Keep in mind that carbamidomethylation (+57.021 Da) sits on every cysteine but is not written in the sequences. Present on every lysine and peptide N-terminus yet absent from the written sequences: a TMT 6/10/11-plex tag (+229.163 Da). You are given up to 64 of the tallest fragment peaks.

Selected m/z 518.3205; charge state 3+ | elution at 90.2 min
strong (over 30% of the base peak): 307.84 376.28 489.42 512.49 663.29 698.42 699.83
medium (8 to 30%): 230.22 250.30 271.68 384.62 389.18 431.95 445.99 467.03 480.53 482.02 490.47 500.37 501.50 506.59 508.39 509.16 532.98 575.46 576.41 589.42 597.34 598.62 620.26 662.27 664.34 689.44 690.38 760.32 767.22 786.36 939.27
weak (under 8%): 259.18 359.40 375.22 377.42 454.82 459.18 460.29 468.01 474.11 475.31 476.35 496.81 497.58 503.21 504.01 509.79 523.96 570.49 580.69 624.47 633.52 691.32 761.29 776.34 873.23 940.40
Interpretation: LRDYISSLK
Certainty: near certain
Modifications: only the fixed ones | Chemical formula: C65[13C]8H123N15[15N]2O19 | Mass error: +0.4 ppm | Explained intensity: 35%
Annotation: b2^2 = 250.30; b3^2 = 307.84; y1 = 376.28; y1 iso1 = 377.42; b4^2 or y5^2 = 389.18; b5^2 = 445.99; b6-H2O^2 = 480.53; y2 or b6^2 = 489.42; parent-H2O^3 = 512.49; b7^2 = 532.98; y3 = 576.41; b8^2 = 589.42; y4 = 663.29; y4 iso1 = 664.34

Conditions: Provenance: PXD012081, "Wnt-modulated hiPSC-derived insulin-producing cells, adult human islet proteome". The origin of the sample is Homo sapiens. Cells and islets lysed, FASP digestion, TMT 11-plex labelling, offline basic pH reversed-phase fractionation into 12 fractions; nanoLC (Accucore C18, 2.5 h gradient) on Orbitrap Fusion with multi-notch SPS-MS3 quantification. Recorded for this sample: run type: fraction series; material: hiPSC-derived pancreatic endocrine cells and adult pancreatic islets (mixed in TMT pool); extract: basic pH reversed-phase peptide fraction. Digestion of the proteins employed trypsin. Fragment spectra were generated by CID and measured on Orbitrap Fusion. The fragment scans are low resolution (about ±0.5 m/z).